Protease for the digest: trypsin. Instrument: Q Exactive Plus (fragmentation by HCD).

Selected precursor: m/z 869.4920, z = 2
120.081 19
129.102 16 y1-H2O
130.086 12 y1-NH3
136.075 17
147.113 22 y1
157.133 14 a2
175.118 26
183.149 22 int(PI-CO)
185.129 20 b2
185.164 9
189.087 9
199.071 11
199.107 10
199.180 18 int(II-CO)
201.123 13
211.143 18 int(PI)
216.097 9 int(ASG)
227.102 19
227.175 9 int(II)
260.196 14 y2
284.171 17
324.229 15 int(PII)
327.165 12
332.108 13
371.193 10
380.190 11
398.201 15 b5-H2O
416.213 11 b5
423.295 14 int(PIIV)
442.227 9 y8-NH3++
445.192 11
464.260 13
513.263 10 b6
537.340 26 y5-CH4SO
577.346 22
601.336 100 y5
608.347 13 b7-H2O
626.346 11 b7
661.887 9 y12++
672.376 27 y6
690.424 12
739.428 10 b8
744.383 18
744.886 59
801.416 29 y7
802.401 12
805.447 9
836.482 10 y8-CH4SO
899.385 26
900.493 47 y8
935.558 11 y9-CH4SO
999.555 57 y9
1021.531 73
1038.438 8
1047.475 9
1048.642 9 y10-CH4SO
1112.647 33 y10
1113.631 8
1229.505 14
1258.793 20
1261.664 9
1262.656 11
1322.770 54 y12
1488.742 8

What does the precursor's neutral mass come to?
Result 1736.969 Da; calc: (m/z − 1.00728) × 2.

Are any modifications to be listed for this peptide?
Yes, report oxidation on M15.

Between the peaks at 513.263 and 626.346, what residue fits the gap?
The distance between the peaks is 113.083, which fits the residue mass of leucine or isoleucine (L/I), 113.084.

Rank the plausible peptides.
LASGSPIIVVEAPPM[Oxidation]LK [99%]

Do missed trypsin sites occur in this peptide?
None were missed.

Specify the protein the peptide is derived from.
Uncharacterized protein (AXG93_421s1140, A0A176VJH7), residues 95 to 111.

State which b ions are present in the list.
b2, b5, b6, b7 and b8.